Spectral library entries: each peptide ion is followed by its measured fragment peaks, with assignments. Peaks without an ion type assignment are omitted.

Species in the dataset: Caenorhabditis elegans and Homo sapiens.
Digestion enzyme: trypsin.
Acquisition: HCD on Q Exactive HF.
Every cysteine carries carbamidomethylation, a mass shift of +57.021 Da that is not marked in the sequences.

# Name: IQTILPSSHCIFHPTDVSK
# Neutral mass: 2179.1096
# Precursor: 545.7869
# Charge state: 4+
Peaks
646.3441 ... 100 y6
806.3833 ... 76 y14(2+)
234.1444 ... 45 y2
242.1504 ... 38 b2
757.8532 ... 35 y13(2+)
325.1873 ... 31 b3-18
537.9267 ... 31 y14(3+)
225.1236 ... 30 b2-17
314.1339 ... 27 internal PTD
714.3373 ... 27 y12(2+)
333.2131 ... 25 y3
670.8244 ... 24 y11(2+)
930.4565 ... 20 y8
783.3901 ... 19 y7
682.2998 ... 18 internal PSSHCI
448.2390 ... 17 y4
1203.5704 ... 17 y10
549.2878 ... 16 y5
323.6732 ... 16 y6(2+)
343.1968 ... 16 b3
413.2007 ... 15 internal PTDV
797.3720 ... 14 y14-18(2+)
569.2123 ... 12 internal PSSHC
1043.5424 ... 12 y9
628.3301 ... 11 y6-18
$$$$
Estimated probability: 99%

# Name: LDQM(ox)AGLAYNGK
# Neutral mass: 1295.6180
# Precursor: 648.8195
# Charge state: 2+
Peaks
136.0759 ... 100 imm. Y
129.1026 ... 100 y1-18
147.1129 ... 99 y1
101.0716 ... 81 imm. Q
318.1770 ... 74 y3
204.1350 ... 61 y2
552.2795 ... 60 y5
339.1678 ... 59 b3-18
722.3871 ... 59 y7
201.1236 ... 55 a2
130.0865 ... 52 y1-17
793.4222 ... 49 y8
481.2419 ... 46 y4
229.1182 ... 46 b2
357.1764 ... 44 b3
301.1525 ... 27 y3-17
665.3611 ... 23 y6
242.1482 ... 20 internal AGL
276.0990 ... 18 internal M(ox)AG
876.4554 ... 18 y9-64
940.4515 ... 17 y9
464.2104 ... 16 y4-17
$$$$
Estimated probability: 99%

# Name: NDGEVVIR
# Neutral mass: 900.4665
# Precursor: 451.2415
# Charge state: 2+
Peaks
86.0971 ... 100 imm. L/I
175.1192 ... 66 y1
72.0815 ... 35 imm. V
387.2713 ... 33 y3
88.0400 ... 33 imm. D
672.4063 ... 30 y6
87.0559 ... 29 a1
486.3394 ... 28 y4
230.0773 ... 23 b2
288.2029 ... 20 y2
102.0556 ... 16 imm. E
202.0827 ... 16 a2
158.0925 ... 11 y1-17
84.0451 ... 11 imm. E-18
271.1771 ... 9 y2-17
302.0988 ... 8 internal DGE
615.3885 ... 8 y5
213.0520 ... 7 b2-17
$$$$
Estimated probability: 99%

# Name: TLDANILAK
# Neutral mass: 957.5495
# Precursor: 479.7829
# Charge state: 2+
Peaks
187.1443 ... 100 a2
86.0971 ... 30 imm. L/I
301.1143 ... 17 internal DAN
744.4268 ... 17 y7
414.1990 ... 13 internal LDAN
215.1396 ... 10 b2
331.2343 ... 10 y3
147.1128 ... 9 y1
74.0608 ... 7 a1
218.1504 ... 7 y2
129.1024 ... 6 y1-18
130.0867 ... 5 y1-17
200.1392 ... 4 y2-18
87.0560 ... 4 imm. N
84.0814 ... 3 imm. K-17
299.1708 ... 3 internal ANI
629.3998 ... 3 y6
228.1340 ... 3 internal NI
186.0881 ... 3 internal AN
187.0721 ... 2 internal DA
229.1183 ... 2 internal LD
201.1236 ... 2 y2-17
444.3195 ... 2 y4
558.3569 ... 2 y5
341.2191 ... 2 internal NIL
88.0401 ... 1 imm. D
727.3936 ... 1 y7-17
185.1285 ... 1 internal LA
157.1333 ... 1 internal LA-28
$$$$
Estimated probability: 99%

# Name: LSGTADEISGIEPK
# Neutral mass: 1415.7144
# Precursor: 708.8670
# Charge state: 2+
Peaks
244.1655 ... 100 y2
129.1026 ... 87 y1-18
147.1131 ... 78 y1
201.1237 ... 59 b2
173.1287 ... 45 a2
130.0866 ... 41 y1-17
630.3472 ... 40 y6
355.1989 ... 35 y3-18
987.5001 ... 34 y9
1058.5309 ... 30 y10
102.0557 ... 29 imm. E
258.1439 ... 26 b3
543.3128 ... 25 y5
743.4305 ... 25 y7
240.1353 ... 25 b3-18
183.1128 ... 19 b2-18
1216.6024 ... 17 y12
226.1549 ... 17 y2-18
373.2094 ... 16 y3
246.1080 ... 14 internal SGT
228.0974 ... 14 internal SGT-18
1303.6398 ... 13 y13
$$$$
Estimated probability: 99%

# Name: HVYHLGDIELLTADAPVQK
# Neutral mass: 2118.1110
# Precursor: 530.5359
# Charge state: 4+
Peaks
532.7621 ... 100 b9(2+)
411.6983 ... 82 b7(2+)
471.2942 ... 36 y4
589.3045 ... 24 b10(2+)
468.2410 ... 24 b8(2+)
258.1446 ... 23 y2-17
542.3304 ... 22 y5
657.3550 ... 22 y6
374.2390 ... 20 y3
1064.5204 ... 19 b9
197.1289 ... 18 internal PV
286.1409 ... 17 internal LGD
147.1129 ... 17 y1
325.1875 ... 15 internal PVQ
275.1715 ... 14 y2
215.1384 ... 14 internal LT
728.3914 ... 14 y7
257.1604 ... 13 y2-18
822.3887 ... 13 b7
187.1440 ... 13 internal LT-28
228.1340 ... 13 internal VQ
829.4412 ... 12 y8
537.2579 ... 11 b4
237.1363 ... 10 b2
209.1409 ... 10 a2
173.0919 ... 9 internal TA
169.1340 ... 9 internal PV-28
169.0973 ... 8 internal AP
171.1128 ... 7 internal LG
227.1757 ... 7 internal LL
935.4725 ... 7 b8
396.2243 ... 6 internal APVQ
357.2150 ... 6 y3-17
$$$$
Estimated probability: 99%